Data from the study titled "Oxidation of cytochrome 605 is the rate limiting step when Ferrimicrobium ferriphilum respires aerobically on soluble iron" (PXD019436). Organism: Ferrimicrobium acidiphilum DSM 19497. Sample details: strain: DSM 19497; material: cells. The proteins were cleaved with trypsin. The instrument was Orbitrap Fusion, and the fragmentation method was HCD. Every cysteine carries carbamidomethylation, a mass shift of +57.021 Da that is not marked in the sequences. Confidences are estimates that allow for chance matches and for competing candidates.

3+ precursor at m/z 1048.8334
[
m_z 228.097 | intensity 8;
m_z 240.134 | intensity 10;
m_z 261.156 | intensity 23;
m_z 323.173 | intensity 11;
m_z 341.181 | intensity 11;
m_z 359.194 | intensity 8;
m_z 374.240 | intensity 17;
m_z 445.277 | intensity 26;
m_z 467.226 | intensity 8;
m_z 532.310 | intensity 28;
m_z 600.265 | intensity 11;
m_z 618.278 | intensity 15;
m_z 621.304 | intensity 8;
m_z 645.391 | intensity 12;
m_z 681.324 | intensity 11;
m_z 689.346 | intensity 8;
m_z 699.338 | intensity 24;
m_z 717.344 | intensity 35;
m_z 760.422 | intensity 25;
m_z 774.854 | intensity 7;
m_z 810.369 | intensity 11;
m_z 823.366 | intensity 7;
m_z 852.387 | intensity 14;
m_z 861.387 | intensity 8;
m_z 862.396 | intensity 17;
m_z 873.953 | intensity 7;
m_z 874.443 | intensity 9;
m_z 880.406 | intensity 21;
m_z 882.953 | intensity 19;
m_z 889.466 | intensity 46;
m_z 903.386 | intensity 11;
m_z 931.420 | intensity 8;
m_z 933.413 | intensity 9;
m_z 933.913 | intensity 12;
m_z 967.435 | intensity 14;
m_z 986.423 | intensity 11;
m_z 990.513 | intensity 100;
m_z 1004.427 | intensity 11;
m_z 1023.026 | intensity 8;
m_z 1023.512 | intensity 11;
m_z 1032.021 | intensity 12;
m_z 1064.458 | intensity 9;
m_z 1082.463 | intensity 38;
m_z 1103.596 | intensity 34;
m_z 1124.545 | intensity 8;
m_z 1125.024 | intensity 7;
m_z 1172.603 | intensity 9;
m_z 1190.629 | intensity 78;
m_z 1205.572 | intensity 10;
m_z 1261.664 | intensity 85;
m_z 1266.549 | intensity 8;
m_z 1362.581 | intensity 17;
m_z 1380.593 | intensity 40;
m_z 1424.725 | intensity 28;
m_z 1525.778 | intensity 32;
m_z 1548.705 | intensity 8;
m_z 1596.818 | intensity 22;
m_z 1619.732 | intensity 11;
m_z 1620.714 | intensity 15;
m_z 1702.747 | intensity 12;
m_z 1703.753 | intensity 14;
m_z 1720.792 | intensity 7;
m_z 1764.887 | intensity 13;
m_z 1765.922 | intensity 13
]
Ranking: {"GSTISGDVYSDPSNPAATYASLTEN[Deamidated]LSALNK": 0.99}
PTMs: deamidation on N25
Share of listed intensity explained: 83%
Source protein: Lipoprotein (FEAC_17750, A0A0D8FT10)
Position in protein: 81-111
Taxon: Ferrimicrobium acidiphilum
Residues whose order the peaks leave open: G1-I4, S5-D7, P12-S13, P15-A16, N30-K31
Matched peaks:
y2: 261.156
y3: 374.240
y4: 445.277
y5: 532.310
y6: 645.391
y7: 760.422
y8: 889.466
y9: 990.513
y10: 1103.596
y11: 1190.629
y12: 1261.664
y13: 1424.725
y14: 1525.778
y15: 1596.818
y17: 1764.887
y17^2: 882.953
y20^2: 1032.021
b4: 359.194
b7: 618.278
b8: 717.344
b9: 880.406
b10: 967.435
b11: 1082.463
b13: 1266.549
b14: 1380.593
b17: 1619.732
y17-H2O^2: 873.953
y17-NH3^2: 874.443
y20-H2O^2: 1023.026
y20-NH3^2: 1023.512
y22-NH3^2: 1124.545
y23-H2O^2: 1205.572
b3-H2O: 228.097
b4-H2O: 341.181
b7-H2O: 600.265
b8-H2O: 699.338
b9-H2O: 862.396
b11-H2O: 1064.458
b14-H2O: 1362.581
b18-H2O: 1702.747
b18-NH3: 1703.753
a8: 689.346
int PAA: 240.134
int PSNPA: 467.226